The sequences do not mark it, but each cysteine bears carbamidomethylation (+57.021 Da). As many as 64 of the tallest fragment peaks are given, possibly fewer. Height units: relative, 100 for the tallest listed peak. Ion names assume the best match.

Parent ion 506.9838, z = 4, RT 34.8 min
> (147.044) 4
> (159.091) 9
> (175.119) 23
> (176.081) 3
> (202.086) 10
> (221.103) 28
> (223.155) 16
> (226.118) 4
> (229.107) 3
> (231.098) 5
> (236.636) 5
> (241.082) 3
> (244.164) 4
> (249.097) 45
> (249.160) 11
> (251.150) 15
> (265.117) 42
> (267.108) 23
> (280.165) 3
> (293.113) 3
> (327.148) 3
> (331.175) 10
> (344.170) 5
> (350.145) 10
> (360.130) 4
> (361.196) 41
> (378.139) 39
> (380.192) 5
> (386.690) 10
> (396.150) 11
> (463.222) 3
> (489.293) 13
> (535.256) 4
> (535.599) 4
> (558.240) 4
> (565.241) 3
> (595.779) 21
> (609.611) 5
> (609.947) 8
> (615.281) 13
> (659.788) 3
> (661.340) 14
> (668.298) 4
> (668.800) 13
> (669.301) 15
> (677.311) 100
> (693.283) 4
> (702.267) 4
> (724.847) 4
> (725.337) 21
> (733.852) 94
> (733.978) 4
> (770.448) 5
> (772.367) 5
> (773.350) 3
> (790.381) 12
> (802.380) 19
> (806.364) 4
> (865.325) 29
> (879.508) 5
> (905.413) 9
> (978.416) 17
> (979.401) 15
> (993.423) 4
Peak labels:
mz,ion
175.119,y1
361.196,y2
489.293,y3
661.340,y5
331.175,y5^2
790.381,y6
905.413,y7
595.779,y9^2
677.311,y10^2
733.852,y11^2
802.380,y12^2
535.256,y12^3
293.113,b2
344.170,y2-NH3
236.636,y3-NH3^2
772.367,y6-H2O
773.350,y6-NH3
386.690,y6-H2O^2
668.298,y10-H2O^2
668.800,y10-NH3^2
724.847,y11-H2O^2
725.337,y11-NH3^2
265.117,a2
223.155,HL-CO internal
249.097,EH-H2O internal
251.150,HL internal
267.108,EH internal
378.139,EEH-H2O internal
380.192,EHL internal
396.150,EEH internal
159.091,immonium W
669.301,y10-NH3^2 iso1
Sequence: YEEHLYERDEGDKWR [0.99]
PTMs: none | Formula: C89H125N25O30 | Theoretical neutral mass: 2023.9024 Da | Matched intensity: 74% | Bonds covered: 11 of 14 | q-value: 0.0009 | Residues the ladder does not order: Y1-E2, E7-R8, G11-D12

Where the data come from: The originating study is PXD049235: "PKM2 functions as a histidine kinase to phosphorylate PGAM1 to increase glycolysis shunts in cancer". Taxon: Homo sapiens. Recorded for this sample: strain: A549; material: cells; extract: PGAM1 immunoprecipitate, in-gel digest. Digested with trypsin. Fragmentation: HCD; instrument: Q Exactive HF.